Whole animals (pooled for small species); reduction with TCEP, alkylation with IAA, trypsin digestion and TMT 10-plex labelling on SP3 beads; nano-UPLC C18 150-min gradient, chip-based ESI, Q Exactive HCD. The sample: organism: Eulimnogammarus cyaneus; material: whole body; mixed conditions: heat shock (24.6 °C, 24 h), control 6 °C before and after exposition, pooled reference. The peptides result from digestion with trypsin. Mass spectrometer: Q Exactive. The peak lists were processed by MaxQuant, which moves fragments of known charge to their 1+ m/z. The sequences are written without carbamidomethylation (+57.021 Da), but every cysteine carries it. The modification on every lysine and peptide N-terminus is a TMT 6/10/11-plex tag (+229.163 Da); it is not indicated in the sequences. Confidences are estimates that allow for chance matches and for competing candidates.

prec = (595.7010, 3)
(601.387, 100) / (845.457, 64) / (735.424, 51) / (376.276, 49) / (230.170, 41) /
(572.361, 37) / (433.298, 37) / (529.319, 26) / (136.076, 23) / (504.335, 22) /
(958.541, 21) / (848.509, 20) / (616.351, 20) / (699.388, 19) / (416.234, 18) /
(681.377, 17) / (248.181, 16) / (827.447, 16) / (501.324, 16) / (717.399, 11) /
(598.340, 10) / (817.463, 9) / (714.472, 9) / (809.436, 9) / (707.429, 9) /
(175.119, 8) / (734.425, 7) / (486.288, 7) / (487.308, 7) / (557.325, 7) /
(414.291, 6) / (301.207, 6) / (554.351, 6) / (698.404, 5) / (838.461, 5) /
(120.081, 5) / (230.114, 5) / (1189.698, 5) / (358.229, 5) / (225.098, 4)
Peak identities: [(376.276, "y1"), (504.335, "y2"), (601.387, "y3"), (714.472, "y4"), (416.234, "b2"), (529.319, "b3"), (616.351, "b4"), (717.399, "b5"), (845.457, "b6"), (958.541, "b7"), (487.308, "y2-17"), (598.340, "b4-18"), (699.388, "b5-18"), (827.447, "b6-18"), (501.324, "a3"), (817.463, "a6"), (230.114, "int(TQ)"), (230.170, "whole tag")]
Peptide call: DALSTQIIIPQK (prob. 99%)
Mods: only the fixed ones
Elemental formula: C75[13C]8H143N17[15N]2O23
Precursor mass error: -0.1 ppm
Intensity explained: 61%
Cleavages seen: 10 of 11
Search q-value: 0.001
Residues the ladder does not order: D1-A2